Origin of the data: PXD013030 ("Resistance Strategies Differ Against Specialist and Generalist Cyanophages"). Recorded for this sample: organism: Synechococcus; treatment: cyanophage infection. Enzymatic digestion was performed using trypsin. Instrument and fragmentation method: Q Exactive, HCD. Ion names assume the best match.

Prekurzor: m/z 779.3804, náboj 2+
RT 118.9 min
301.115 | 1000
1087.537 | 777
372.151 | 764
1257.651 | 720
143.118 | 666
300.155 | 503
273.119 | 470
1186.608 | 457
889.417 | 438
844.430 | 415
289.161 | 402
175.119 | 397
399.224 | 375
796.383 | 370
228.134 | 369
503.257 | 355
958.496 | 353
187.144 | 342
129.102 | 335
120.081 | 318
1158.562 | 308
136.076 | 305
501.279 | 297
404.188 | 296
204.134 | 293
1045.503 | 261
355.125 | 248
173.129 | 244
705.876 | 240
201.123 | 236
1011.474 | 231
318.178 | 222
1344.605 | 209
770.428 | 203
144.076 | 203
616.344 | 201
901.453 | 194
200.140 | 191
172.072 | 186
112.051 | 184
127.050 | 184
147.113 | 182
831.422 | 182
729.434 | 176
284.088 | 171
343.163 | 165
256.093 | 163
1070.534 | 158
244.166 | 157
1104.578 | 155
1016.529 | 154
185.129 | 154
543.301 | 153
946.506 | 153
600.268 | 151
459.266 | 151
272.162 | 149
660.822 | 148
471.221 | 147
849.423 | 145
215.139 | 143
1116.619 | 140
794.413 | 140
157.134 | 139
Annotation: 175.119 -> y1 +R; 289.161 -> y2 +N; 404.188 -> y3 +D; 503.257 -> y4 +V; 616.344 -> y5 +I; 729.434 -> y6 +L; 958.496 -> y8 +ND; 1087.537 -> y9 +E; 1186.608 -> y10 +V; 1257.651 -> y11 +A; 172.072 -> b1 +(cam)-N; 301.115 -> b2 +E; 372.151 -> b3 +A; 471.221 -> b4 +V; 600.268 -> b5 +E; 284.088 -> b2-NH3; 355.125 -> b3-NH3; 144.076 -> a1; 273.119 -> a2; 300.155 -> EAV internal; 343.163 -> VEN internal
Best match: (cam)-NEAVENDLIVDNR 0.85 or another sequence or form 0.15
Mods: carbamidomethylation on the N-terminus | Theoretical neutral mass: 1556.7431 Da | Mass error: +2.0 ppm | Bond coverage: 11 of 12 | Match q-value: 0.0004 | Order taken from the database: N6-D7